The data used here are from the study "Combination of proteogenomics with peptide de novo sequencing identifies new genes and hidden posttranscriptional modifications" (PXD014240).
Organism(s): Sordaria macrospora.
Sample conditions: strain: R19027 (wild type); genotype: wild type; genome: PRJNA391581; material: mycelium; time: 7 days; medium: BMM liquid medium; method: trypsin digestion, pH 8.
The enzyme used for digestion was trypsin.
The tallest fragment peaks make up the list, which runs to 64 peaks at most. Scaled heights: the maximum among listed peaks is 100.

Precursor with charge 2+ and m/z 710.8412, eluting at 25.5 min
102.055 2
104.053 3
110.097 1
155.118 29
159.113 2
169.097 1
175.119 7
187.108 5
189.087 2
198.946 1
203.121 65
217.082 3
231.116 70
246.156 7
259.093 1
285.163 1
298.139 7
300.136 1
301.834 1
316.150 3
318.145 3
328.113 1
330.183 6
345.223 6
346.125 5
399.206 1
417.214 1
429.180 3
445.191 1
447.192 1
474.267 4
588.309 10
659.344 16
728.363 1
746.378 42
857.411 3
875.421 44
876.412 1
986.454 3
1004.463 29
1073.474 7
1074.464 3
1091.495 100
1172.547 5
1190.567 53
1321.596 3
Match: VMVSEESANEVAR
Probability correct: 99%
Chemical formula: C57H97N17O23S | Theoretical neutral mass: 1419.6664 Da | Precursor error: +1.0 ppm | Bonds covered: 12 of 12 | Source protein: DJ-1/PfpI domain-containing protein (SMACR_00892, A0A8S8ZPG9) | Location: 261-273 | Cleavage: one end was not made by the enzyme | Order not fixed by the main ion series: none
Assigned peaks: 102.06 -> Imm-E, 104.05 -> Imm-M, 159.11 -> VS-CO internal, 169.10 -> VS-H2O internal, 175.12 -> y1, 187.11 -> VS internal, 189.09 -> SE-CO internal, 203.12 -> a2, 217.08 -> SE internal, 231.12 -> b2, 246.16 -> y2, 259.09 -> EE internal, 298.14 -> VSE-H2O internal, 300.14 -> MVS-H2O internal, 316.15 -> VSE internal, 318.15 -> MVS internal, 328.11 -> SEE-H2O internal, 330.18 -> b3, 345.22 -> y3, 346.13 -> SEE internal, 399.21 -> b4-H2O, 417.21 -> b4, 445.19 -> VSEE internal, 447.19 -> MVSE internal, 474.27 -> y4, 588.31 -> y5, 659.34 -> y6, 728.36 -> y7-H2O, 746.38 -> y7, 857.41 -> y8-H2O, 875.42 -> y8, 986.45 -> y9-H2O, 1004.46 -> y9, 1073.47 -> y10-H2O, 1074.46 -> y10-NH3, 1091.50 -> y10, 1172.55 -> y11-H2O, 1190.57 -> y11, 1321.60 -> y12